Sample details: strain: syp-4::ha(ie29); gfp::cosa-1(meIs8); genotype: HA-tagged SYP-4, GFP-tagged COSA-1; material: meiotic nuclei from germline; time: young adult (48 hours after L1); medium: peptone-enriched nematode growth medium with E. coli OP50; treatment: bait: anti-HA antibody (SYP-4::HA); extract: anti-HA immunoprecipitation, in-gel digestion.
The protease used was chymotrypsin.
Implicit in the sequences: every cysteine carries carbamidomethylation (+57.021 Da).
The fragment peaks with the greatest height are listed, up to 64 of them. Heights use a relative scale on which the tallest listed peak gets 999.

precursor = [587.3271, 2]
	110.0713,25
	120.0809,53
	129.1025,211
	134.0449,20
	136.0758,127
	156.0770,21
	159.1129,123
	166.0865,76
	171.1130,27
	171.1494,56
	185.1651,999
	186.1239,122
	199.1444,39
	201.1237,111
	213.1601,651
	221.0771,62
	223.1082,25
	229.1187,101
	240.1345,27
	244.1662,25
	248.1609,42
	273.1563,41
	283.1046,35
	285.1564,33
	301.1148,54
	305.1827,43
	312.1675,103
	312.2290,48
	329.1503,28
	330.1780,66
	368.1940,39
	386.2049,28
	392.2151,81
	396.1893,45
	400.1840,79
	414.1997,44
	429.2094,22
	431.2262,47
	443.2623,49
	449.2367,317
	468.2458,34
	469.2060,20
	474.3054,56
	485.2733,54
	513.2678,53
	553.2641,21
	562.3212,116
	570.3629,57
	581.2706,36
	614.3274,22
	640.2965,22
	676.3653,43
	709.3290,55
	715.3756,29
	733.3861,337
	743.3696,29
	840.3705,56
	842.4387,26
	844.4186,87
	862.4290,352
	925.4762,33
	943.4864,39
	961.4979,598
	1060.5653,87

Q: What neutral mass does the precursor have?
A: Multiplying (m/z − 1.00728) by 2 gives a neutral mass of 1172.640 Da.

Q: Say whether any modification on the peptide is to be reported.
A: No modifications to list.

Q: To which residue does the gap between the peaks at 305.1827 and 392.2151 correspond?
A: Delta = 87.0324; match: serine (S) (residue mass 87.0320).

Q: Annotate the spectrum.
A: 248.1609 = y2, 305.1827 = y3, 392.2151 = y4, 449.2367 = y5, 562.3212 = y6, 676.3653 = y7, 733.3861 = y8, 862.4290 = y9, 961.4979 = y10, 1060.5653 = y11, 213.1601 = b2, 312.2290 = b3, 431.2262 = y5-18, 715.3756 = y8-18, 844.4186 = y9-18, 943.4864 = y10-18, 185.1651 = a2, 171.1130 = int. IG, 171.1494 = int. VV-28, 186.1239 = int. GK, 199.1444 = int. VV, 201.1237 = int. VE-28, 229.1187 = int. VE, 273.1563 = int. SGK, 283.1046 = int. EGN-18, 285.1564 = int. GNI, 301.1148 = int. EGN, 330.1780 = int. GSGK, 400.1840 = int. VEGN, 414.1997 = int. EGNI

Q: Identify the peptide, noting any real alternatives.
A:
1) IVVEGNIGSGKT (confidence 99%)